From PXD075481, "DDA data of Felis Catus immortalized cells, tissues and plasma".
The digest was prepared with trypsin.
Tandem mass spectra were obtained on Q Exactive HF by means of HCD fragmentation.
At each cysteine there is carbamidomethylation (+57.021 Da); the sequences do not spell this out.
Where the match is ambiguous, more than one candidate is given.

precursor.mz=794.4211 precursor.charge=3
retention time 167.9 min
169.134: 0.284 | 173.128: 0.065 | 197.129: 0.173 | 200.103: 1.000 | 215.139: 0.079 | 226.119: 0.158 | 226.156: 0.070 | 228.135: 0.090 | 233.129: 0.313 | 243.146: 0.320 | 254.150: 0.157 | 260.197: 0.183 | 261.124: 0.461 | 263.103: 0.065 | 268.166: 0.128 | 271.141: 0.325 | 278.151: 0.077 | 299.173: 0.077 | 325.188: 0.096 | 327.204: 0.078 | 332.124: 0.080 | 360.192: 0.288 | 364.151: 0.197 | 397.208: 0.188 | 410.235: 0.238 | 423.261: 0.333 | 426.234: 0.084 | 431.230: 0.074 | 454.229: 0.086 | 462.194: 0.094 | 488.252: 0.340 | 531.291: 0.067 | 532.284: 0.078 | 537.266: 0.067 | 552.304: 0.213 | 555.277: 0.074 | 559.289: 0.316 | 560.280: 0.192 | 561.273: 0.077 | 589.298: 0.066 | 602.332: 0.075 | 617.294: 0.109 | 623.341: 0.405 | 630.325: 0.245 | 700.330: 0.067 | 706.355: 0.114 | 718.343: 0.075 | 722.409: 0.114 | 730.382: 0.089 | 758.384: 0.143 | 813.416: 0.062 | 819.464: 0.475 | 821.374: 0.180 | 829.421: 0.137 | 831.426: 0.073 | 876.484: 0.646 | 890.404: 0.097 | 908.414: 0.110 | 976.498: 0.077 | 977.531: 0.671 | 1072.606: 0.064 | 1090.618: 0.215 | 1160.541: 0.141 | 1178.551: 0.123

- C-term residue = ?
  Lysine, K.

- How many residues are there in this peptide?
  The peptide has 23 residues.

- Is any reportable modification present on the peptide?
  No reportable modification.

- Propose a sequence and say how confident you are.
  AGAAPYVQAFDSLLTGPVAEYLK, probability 0.99

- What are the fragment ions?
  200.10 = b3, 977.53 = y9, 876.48 = y8, 819.46 = y7, 261.12 = int. PY, 623.34 = y5, 488.25 = int. PYVQ, 423.26 = y3, 271.14 = b4, 243.15 = a4, 559.29 = int. PYVQA, 233.13 = int. PY-CO, 360.19 = int. PYV, 169.13 = int. PV-CO, 630.33 = b7, 410.24 = y7++, 1090.62 = y10, 552.30 = y4, 364.15 = int. AEY, 397.21 = int. PVAE, 260.20 = y2, 197.13 = int. PV, 254.15 = int. GPV, 758.38 = b8, 1160.54 = b12-H2O, 829.42 = b9, 268.17 = int. PVA, 1178.55 = b12, 706.36 = int. PYVQAF, 722.41 = y6, 325.19 = int. GPVA, 228.14 = int. VQ, 215.14 = int. LT, 976.50 = b10, 299.17 = int. VQA, 602.33 = a7, 431.23 = int. APYV, 263.10 = int. FD, 1072.61 = y10-H2O

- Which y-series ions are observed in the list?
  y2, y3, y4, y5, y6, y7, y8, y9 and y10.

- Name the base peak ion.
  The annotation at m/z 200.103 is b3, which stands for the first 3 residues (AGA), charge 1+.